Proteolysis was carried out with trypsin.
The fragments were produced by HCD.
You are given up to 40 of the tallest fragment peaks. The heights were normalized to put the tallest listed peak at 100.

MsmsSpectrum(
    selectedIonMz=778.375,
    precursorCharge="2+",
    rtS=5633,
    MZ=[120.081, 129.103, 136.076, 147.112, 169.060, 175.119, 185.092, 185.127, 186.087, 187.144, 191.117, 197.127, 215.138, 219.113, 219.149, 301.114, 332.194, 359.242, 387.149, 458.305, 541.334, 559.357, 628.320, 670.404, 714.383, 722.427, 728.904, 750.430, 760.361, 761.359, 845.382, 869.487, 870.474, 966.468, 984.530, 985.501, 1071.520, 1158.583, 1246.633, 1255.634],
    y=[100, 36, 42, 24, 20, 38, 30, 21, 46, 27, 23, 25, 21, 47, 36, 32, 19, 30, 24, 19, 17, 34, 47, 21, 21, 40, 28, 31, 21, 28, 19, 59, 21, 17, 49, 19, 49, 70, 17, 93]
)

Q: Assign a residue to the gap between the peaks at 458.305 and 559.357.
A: The difference is 101.052, which corresponds to threonine (T), residue mass 101.048.

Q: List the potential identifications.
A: ANDPSSDFYTVALR
Reliability: almost certain
Alternatives: none

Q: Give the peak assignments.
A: Imm-F = 120.081, Imm-Y = 136.076, b2-NH3 = 169.060, y1 = 175.119, int. PS = 185.092, int. AL = 185.127, b2 = 186.087, b3 = 301.114, y3 = 359.242, int. DPSS = 387.149, y4 = 458.305, y5 = 559.357, y11++ = 628.320, y6 = 722.427, y7 = 869.487, y10 = 1158.583, y11 = 1255.634

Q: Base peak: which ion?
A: For m/z 120.081, the assignment is Imm-F: the immonium ion of phenylalanine.